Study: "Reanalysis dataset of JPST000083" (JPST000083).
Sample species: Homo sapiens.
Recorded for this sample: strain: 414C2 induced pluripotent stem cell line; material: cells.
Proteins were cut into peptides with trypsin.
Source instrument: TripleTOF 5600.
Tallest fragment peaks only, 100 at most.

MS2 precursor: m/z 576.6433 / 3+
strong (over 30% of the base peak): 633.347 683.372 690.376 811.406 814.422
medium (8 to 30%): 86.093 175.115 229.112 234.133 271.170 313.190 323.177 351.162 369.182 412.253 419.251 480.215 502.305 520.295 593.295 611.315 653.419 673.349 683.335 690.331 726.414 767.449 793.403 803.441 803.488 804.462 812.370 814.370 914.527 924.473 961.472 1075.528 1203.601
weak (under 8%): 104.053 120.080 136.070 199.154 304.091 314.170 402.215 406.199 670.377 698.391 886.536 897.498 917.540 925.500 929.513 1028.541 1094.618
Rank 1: VNVVLQNFMYTMLR (confidence 90%)
Molecular formula: C78H126N20O20S2; Theoretical neutral mass: 1726.8899 Da; Mass error: +10.5 ppm; Share of listed intensity explained: 25%; Backbone bonds with an ion: 8 of 13; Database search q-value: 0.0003; Protein match: Protein SDA1 homolog (SDAD1, Q9NVU7); Position in protein: 157-170; Measured neutral mass: 1726.908 Da
Fragment annotation: 683.372 y(5); 593.295 y(9)-H2O^2; 520.295 y(4); 412.253 b(4); 313.190 b(3); 914.527 b(8); 767.449 b(7); 1075.528 y(8); 419.251 y(3); 961.472 y(7); 104.053 immonium M; 120.080 immonium F; 402.215 y(3)-NH3; 897.498 b(8)-NH3; 1028.541 b(9)-NH3